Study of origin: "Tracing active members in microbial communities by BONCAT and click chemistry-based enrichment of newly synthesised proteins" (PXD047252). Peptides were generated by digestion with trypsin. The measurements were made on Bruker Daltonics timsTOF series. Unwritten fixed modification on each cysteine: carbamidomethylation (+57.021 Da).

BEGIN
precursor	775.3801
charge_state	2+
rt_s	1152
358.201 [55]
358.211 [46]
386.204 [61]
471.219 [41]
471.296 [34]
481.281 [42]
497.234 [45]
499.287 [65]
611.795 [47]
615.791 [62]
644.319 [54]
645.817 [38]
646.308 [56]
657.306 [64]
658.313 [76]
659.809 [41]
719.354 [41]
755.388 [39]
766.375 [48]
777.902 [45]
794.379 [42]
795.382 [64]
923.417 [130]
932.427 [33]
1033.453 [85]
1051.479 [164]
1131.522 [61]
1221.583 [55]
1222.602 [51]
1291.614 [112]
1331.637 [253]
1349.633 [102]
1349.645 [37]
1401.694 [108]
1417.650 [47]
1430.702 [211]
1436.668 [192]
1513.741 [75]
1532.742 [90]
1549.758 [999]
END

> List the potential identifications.
ISGAGIQESHVHDVT (prob. 99%)

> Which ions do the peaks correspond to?
a5 (358.211), b5 (386.204), y4 (471.219), b6-18 (481.281), b6 (499.287), precursor-18^2+ (766.375), y7 (794.379), y8 (923.417), y9 (1051.479), y11 (1221.583), b13 (1331.637), y13 (1349.645), b14 (1430.702), y14 (1436.668), precursor (1549.758)

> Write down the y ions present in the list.
y4, y7, y8, y9, y11, y13 and y14.